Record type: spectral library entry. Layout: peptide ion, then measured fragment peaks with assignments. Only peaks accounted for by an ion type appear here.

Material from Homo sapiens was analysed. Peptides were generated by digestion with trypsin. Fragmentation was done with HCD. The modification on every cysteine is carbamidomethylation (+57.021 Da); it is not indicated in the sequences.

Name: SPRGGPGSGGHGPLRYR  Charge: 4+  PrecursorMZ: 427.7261
455.236,999 (b5)
578.802,876 (y11++)
506.776,809 (y9++)
550.292,805 (y10++)
423.223,418 (prec-H2O++++)
381.226,413 (y6++)
541.289,408 (y10-H2O++)
609.312,369 (b7)
423.472,342 (prec-NH3++++)
338.186,323 (y2)
367.195,309 (y10+++)
449.757,293 (y7++)
300.173,289 (y7+++)
478.262,259 (y8++)
540.957,239 (y16+++)
570.295,226 (y11-NH3++)
136.076,218 (Y immonium)
569.797,157 (y11-H2O++)
319.180,85 (y8+++)
744.423,84 (y6-NH3)
368.205,82 (int(PRGG))
175.119,80 (y1)
618.327,75 (y12-H2O++)
437.222,64 (b5-H2O)
687.396,62 (y5-NH3)
810.396,60 (b10)
296.154,58 (b7-H2O++)
522.279,58 (int(PRGGPG))
Confidence: 0.99

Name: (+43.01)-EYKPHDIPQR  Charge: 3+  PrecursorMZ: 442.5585
400.230,999 (y3)
431.730,396 (y7++)
102.055,345 (E immonium)
628.343,322 (y5)
513.315,319 (y4)
383.203,273 (y6++)
862.453,263 (y7)
145.061,253 (a1)
110.072,215 (H immonium)
173.056,209 (b1)
175.119,209 (y1)
136.076,155 (Y immonium)
235.119,154 (int(PH))
407.180,148 (b6++)
200.619,115 (y3++)
398.667,115 (b6-NH3++)
495.780,85 (y8++)
303.177,77 (y2)
765.403,75 (y6)
350.143,73 (int(PHD))
577.313,61 (y9++)
292.166,59 (int(YK))
463.227,55 (int(PHDI))
436.887,54 (prec-NH3+++)
813.363,52 (b6)
207.125,49 (int(PH-CO))
796.332,48 (b6-NH3)
382.220,44 (y3-H2O)
226.119,36 (int(PQ))
226.155,35 (int(KP))
349.669,32 (b5++)
478.242,32 (int(KPHD))
286.151,30 (y2-NH3)
Confidence: 0.99

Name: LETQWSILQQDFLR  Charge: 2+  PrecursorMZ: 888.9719
1119.617,999 (y9)
919.502,725 (y7)
1305.695,719 (y10)
806.418,530 (y6)
1032.587,369 (y8)
243.134,327 (b2)
230.114,309 (int(TQ))
678.356,182 (y5)
215.140,149 (a2)
435.271,141 (y3)
344.181,119 (b3)
120.081,118 (F immonium)
658.317,114 (b5)
175.119,112 (y1)
454.231,71 (b4-H2O)
472.240,64 (b4)
789.393,60 (y6-NH3)
341.147,56 (int(ETQ-H2O))
630.323,55 (a5)
880.454,53 (prec-NH3++)
550.296,49 (y4)
212.104,48 (int(TQ-H2O))
708.376,47 (y11-H2O++)
101.072,45 (Q immonium)
416.193,43 (int(TQW))
359.155,40 (int(ETQ))
840.425,39 (b7-H2O)
745.352,39 (b6)
288.203,38 (y2)
727.348,37 (b6-H2O)
287.151,35 (int(QW-CO))
102.056,35 (E immonium)
315.145,32 (int(QW))
326.171,30 (b3-H2O)
Confidence: 0.99

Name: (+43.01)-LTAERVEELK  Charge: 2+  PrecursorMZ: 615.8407
86.097,999 (L/I immonium)
971.480,635 (b8)
129.102,611 (a1)
147.113,538 (y1)
260.197,487 (y2)
130.086,338 (y1-NH3)
607.327,318 (prec-NH3++)
1084.562,240 (b9)
258.145,184 (b2)
842.437,182 (b7)
157.097,168 (b1)
973.522,160 (y8)
954.456,154 (b8-NH3)
1074.578,117 (y9)
538.295,106 (y9++ isotope)
1067.533,98 (b9-NH3)
371.228,89 (y3-H2O)
537.792,89 (y9++)
902.496,87 (y7)
1056.575,81 (y9-H2O)
943.483,75 (a8)
389.240,74 (y3)
242.186,64 (y2-H2O)
1057.555,58 (y9-NH3)
102.055,58 (E immonium)
240.134,46 (b2-H2O)
713.388,44 (b6)
311.171,44 (b3-H2O)
773.448,44 (y6)
606.834,41 (prec-H2O++)
Confidence: 0.99